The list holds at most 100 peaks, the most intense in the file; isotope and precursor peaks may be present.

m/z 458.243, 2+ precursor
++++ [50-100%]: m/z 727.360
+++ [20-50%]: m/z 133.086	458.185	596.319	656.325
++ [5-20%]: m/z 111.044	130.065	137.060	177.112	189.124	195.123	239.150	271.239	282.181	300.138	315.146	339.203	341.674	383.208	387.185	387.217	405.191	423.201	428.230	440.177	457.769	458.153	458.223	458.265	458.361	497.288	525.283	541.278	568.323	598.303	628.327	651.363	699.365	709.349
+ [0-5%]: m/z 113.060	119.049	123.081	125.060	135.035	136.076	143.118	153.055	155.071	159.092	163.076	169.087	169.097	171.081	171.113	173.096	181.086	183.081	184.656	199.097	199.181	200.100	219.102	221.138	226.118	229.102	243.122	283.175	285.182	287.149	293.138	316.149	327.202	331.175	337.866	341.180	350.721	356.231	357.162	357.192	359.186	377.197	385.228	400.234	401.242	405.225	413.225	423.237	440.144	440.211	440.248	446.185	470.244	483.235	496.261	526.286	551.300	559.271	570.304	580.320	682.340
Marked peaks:
| m/z | ion |
|---|---|
| 727.360 | b7 |
| 596.319 | int PALGWA |
| 656.325 | b6 |
| 699.365 | a7 |
| 189.124 | y2 |
| 525.283 | int PALGW |
| 282.181 | int PAL |
| 315.146 | int GWA |
| 628.327 | a6 |
| 300.138 | b3 |
| 339.203 | int PALG |
| 709.349 | b7-H2O |
| 428.230 | y4-H2O |
| 470.244 | b5 |
| 413.225 | b4 |
| 385.228 | a4 |
| 159.092 | immonium W |
| 229.102 | b2 |
| 357.192 | int LGW |
| 171.113 | y2-H2O |
| 316.149 | int GWA isotope |
| 526.286 | int PALGW isotope |
Peptide matches:
* MPALGWAVA 98%
PTMs: none
Calculated mass: 914.4684 Da
Organism: Homo sapiens
Residues the ladder does not order: M1-P2, V8-A9

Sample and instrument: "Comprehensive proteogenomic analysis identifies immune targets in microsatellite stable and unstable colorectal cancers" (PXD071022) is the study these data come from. The sample originates from Homo sapiens. Recorded for this sample: material: primary tumor tissue (large intestine); clinical group: mucinous adenocarcinoma; extract: HLA class I peptides (W6/32 immunoprecipitation). Protease treatment was omitted before the peptides were measured. The instrument in this experiment was Orbitrap Ascend.